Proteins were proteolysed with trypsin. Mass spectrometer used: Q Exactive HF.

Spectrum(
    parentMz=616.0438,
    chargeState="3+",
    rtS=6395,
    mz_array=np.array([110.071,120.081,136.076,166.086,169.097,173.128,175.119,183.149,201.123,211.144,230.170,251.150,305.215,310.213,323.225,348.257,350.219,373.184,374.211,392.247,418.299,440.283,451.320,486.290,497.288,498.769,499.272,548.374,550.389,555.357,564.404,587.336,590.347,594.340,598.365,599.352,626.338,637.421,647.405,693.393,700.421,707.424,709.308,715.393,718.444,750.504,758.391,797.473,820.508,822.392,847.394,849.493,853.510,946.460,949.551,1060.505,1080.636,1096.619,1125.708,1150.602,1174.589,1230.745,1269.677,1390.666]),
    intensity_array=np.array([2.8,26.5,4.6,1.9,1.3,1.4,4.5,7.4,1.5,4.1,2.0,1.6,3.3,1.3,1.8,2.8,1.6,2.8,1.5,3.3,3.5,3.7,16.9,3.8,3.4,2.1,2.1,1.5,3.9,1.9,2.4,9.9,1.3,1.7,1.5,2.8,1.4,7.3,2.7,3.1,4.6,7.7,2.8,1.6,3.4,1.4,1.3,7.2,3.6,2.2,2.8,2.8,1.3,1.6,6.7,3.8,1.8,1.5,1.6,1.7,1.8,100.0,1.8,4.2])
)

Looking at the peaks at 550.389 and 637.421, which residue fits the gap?
The observed gap, 87.032, agrees with the residue mass of serine (S), 87.032.

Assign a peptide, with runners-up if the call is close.
HLVFPLLEFLSVK[+304.2071]
Confidence: confident, 99%

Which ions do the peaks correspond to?
110.071 -> immonium H; 120.081 -> immonium F; 251.150 -> b2; 305.215 -> whole tag; 350.219 -> b3; 440.283 -> y5-H2O 2+; 451.320 -> y1; 497.288 -> b4; 550.389 -> y2; 594.340 -> b5; 637.421 -> y3; 707.424 -> b6; 750.504 -> y4; 820.508 -> b7; 949.551 -> b8; 1096.619 -> b9